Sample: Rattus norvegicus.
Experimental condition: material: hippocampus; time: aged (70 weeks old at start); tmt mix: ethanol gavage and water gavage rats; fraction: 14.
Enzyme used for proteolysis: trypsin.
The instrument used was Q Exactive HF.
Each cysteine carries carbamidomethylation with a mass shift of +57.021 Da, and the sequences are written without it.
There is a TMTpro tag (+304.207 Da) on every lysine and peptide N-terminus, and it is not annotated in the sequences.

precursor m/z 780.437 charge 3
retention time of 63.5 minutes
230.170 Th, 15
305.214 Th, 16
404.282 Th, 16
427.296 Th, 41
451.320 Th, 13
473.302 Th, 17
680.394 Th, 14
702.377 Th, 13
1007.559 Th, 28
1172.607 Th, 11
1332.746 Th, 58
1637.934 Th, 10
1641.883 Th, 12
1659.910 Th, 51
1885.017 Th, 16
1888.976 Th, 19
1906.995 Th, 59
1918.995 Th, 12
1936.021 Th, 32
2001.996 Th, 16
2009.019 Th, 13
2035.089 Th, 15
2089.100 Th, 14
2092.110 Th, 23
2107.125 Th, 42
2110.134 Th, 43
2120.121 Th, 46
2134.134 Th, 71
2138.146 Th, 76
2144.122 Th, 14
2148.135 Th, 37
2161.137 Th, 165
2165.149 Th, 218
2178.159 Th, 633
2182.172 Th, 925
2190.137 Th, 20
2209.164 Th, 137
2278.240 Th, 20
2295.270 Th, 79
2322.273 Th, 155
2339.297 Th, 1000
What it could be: no peptide assigned
Observed mass: 2338.289 Da